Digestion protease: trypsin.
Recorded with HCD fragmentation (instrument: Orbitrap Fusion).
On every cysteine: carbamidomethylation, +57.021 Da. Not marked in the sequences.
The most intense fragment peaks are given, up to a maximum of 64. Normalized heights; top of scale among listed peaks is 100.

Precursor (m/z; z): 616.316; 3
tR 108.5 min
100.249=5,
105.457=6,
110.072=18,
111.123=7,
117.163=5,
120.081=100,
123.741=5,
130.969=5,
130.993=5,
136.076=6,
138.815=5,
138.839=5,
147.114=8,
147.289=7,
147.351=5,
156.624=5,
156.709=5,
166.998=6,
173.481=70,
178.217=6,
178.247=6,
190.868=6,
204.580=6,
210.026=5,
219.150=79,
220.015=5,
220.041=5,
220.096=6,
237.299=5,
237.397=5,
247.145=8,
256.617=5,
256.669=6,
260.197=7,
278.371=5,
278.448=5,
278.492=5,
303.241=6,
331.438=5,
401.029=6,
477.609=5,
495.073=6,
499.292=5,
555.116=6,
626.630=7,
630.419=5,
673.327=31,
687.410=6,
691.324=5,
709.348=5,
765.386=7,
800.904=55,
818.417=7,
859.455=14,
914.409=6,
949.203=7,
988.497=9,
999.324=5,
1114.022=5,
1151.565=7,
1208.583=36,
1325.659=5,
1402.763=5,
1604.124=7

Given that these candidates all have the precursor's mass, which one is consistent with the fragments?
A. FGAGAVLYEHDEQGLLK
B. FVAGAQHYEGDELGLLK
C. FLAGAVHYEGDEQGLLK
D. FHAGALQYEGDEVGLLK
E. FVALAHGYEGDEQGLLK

E, sequence FVALAHGYEGDEQGLLK. Matched b and y ions: 3 for A, 5 for B, 6 for C, 2 for D and 11 for E.

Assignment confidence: 99%
Annotation:
120.08,Imm-F
219.15,a2
800.90,y15^2+
1208.58,y11
673.33,y12^2+
110.07,Imm-H
859.46,b8
988.50,b9
147.11,y1
247.15,b2
260.20,y2
765.39,y14^2+
1151.57,y10
687.41,y6
136.08,Imm-Y